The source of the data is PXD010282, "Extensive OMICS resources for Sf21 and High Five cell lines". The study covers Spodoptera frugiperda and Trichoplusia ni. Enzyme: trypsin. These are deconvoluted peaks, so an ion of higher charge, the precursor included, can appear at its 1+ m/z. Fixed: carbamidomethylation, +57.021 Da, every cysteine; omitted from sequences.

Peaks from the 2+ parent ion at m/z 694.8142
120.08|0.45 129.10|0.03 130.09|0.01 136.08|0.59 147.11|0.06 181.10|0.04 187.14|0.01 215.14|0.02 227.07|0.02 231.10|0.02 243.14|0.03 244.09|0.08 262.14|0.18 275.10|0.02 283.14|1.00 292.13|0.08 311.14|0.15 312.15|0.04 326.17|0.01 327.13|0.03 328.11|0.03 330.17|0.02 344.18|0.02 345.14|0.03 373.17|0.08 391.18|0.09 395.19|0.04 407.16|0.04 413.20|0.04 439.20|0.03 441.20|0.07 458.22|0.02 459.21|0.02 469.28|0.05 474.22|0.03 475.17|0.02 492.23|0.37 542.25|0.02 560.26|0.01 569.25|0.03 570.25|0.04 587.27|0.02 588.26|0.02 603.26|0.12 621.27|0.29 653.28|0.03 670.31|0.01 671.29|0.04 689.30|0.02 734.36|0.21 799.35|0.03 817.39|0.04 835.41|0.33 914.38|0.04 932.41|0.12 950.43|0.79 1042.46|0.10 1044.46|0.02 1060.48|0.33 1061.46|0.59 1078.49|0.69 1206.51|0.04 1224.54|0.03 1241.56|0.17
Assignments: {"147.11": "y1", "262.14": "y2", "391.18": "y3", "492.23": "y4", "621.27": "y5", "734.36": "y6", "835.41": "y7", "950.43": "y8", "1078.49": "y9", "1241.56": "y10", "311.14": "b2", "439.20": "b3", "129.10": "y1-H2O", "130.09": "y1-NH3", "373.17": "y3-H2O", "474.22": "y4-H2O", "603.26": "y5-H2O", "817.39": "y7-H2O", "1060.48": "y9-H2O", "1061.46": "y9-NH3", "1224.54": "y10-NH3", "283.14": "a2", "187.14": "int TL-CO", "215.14": "int TL", "231.10": "int ET", "243.14": "int LE", "244.09": "int QD", "292.13": "int YQ", "312.15": "int DTL-H2O", "327.13": "int QDT-H2O", "330.17": "int DTL", "344.18": "int TLE", "345.14": "int QDT", "407.16": "int YQD", "458.22": "int QDTL", "459.21": "int DTLE", "475.17": "int ETED", "120.08": "Imm-F", "136.08": "Imm-Y"}
What it could be:
#1 FYQDTLETEDK (firm)
Mods: none | Molecular formula: C61H89N13O24 | Mass error: -0.4 ppm | Observed mass: 1387.614 Da | Stretches of unproven order: none